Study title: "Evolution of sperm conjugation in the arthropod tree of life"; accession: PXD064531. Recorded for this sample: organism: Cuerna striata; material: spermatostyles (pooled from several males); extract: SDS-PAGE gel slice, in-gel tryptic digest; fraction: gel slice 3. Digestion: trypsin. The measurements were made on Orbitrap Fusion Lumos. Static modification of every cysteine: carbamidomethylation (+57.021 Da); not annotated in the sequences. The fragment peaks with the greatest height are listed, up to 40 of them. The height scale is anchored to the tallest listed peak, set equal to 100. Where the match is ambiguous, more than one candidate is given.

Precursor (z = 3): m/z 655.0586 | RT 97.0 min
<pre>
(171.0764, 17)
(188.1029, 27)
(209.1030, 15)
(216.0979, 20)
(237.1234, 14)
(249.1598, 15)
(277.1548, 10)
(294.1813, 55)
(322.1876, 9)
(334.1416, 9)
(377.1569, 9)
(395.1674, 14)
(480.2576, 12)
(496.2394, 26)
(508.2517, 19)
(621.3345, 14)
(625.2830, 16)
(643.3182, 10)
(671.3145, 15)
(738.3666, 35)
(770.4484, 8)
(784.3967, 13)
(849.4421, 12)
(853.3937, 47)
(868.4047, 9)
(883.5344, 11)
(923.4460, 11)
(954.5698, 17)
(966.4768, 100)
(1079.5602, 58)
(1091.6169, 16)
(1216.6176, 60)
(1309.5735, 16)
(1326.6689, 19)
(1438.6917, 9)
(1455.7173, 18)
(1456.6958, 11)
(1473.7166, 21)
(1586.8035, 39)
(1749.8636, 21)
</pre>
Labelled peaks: y(7) 770.4484 | y(8) +I 883.5344 | y(9) +A 954.5698 | b(2) +AH 209.1030 | b(3) +I 322.1876
Sequence: AHILPNILHAIGQTPLVR - 90%
Elemental formula: C90H151N27O22 | Monoisotopic mass: 1962.1527 Da | Precursor error: +0.6 ppm | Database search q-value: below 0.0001 | From protein: Cystathionine beta-synthase (g.19533, A0A1B6FHA0) | Observed mass: 1962.154 Da | Stretches of unproven order: A1-H2, L4-H9, G12-R18